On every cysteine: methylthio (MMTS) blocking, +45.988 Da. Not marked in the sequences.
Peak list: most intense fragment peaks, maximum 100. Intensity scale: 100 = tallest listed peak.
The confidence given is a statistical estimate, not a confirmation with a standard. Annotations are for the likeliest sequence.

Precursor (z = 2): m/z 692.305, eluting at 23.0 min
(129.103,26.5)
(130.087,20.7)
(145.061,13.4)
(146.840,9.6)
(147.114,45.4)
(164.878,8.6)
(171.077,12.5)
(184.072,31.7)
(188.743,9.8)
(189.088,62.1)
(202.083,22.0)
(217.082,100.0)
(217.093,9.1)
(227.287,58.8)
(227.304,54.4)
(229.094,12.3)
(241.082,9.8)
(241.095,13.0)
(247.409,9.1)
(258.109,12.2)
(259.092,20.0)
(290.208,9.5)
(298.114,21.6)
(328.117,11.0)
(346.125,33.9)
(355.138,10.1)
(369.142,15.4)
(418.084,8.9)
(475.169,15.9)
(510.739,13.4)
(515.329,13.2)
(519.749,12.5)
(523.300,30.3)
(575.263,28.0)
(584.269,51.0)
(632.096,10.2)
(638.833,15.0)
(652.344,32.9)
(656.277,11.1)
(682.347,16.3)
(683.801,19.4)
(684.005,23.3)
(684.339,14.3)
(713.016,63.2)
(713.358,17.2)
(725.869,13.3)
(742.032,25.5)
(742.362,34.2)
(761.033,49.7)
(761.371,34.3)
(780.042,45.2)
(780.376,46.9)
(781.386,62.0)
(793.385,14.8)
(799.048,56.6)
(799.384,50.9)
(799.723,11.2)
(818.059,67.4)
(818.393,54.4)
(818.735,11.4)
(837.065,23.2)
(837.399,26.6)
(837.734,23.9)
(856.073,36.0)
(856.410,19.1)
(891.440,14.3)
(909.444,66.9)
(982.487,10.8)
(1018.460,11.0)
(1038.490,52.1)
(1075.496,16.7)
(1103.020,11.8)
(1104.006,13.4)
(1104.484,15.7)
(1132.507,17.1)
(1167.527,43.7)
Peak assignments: y1+ +K 147.114 | y4+ +GYR 523.300 | y5+ +E 652.344 | y6+ +E 781.386 | y7+ +Q 909.444 | y8+ +E 1038.490 | y8++ 519.749 | y9+ +E 1167.527 | y9++ 584.269 | b2+ +SE 217.082 | b3+ +E 346.125 | b4+ +E 475.169 | y1-H2O+ 129.103 | y1-NH3+ 130.087 | y7-H2O+ 891.440 | y8-H2O++ 510.739 | y9-H2O++ 575.263 | b3-H2O+ 328.117 | a2+ 189.088 | precursor-NH3++ 683.801
Best candidate: SEEEQEEGYRK
Estimated confidence: very strong
Could also be: none
Modifications: none; Formula: C56H86N16O25; Theoretical neutral mass: 1382.5950 Da; Matched intensity: 36%; Bond coverage: 7 of 10; Protein: Uncharacterized protein At5g39570 (At5g39570, Q9FKA5); Residues: 244-254; Residues whose order the peaks leave open: S1-E2, G8-R10

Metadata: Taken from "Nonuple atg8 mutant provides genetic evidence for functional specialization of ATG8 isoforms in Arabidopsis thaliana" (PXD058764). The sample derives from Arabidopsis thaliana. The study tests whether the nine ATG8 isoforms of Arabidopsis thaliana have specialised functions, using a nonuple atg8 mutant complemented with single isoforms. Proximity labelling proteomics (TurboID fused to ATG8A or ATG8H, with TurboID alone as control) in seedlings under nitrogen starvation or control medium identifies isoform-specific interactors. Conditions of this sample: strain: Col-0; material: seedlings, 7-day-old; extract: streptavidin pull-down of biotinylated proteins, on-bead trypsin digest. Proteins were digested with trypsin. Which instrument and fragmentation? Orbitrap Exploris 480 and HCD.